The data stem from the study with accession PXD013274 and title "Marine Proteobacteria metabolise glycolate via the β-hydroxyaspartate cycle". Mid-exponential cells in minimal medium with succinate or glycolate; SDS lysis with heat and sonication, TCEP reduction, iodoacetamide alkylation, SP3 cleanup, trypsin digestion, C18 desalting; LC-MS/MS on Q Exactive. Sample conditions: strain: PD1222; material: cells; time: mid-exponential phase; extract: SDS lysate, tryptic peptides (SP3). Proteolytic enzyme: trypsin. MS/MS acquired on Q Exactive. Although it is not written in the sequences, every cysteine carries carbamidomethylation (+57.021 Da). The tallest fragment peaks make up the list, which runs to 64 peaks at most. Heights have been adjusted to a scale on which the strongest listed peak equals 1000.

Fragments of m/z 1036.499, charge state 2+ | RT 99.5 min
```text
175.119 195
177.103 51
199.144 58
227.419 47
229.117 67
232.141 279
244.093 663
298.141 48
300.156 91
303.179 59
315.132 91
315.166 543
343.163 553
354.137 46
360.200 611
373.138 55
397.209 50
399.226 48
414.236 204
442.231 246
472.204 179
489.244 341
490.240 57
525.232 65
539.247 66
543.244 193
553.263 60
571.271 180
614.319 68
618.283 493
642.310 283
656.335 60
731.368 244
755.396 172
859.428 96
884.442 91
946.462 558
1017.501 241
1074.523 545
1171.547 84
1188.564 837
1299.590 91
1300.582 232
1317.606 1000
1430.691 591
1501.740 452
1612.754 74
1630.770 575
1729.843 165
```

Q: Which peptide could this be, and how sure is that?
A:
1) GADVVEALENGASQIEEGAGR	99%

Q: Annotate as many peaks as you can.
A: 175.119 y_1 | 232.141 y_2 | 303.179 y_3 | 360.200 y_4 | 489.244 y_5 | 618.283 y_6 | 731.368 y_7 | 859.428 y_8 | 946.462 y_9 | 1017.501 y_10 | 1074.523 y_11 | 1188.564 y_12 | 1317.606 y_13 | 1430.691 y_14 | 1501.740 y_15 | 1630.770 y_16 | 1729.843 y_17 | 244.093 b_3 | 343.163 b_4 | 442.231 b_5 | 571.271 b_6 | 642.310 b_7 | 755.396 b_8 | 884.442 b_9 | 1171.547 y_12-NH3 | 1299.590 y_13-H2O | 1300.582 y_13-NH3 | 1612.754 y_16-H2O | 553.263 b_6-H2O | 315.166 a_4 | 414.236 a_5 | 614.319 a_7 | 199.144 int VV | 229.117 int VE | 300.156 int VEA | 315.132 int EGAG | 399.226 int VVEA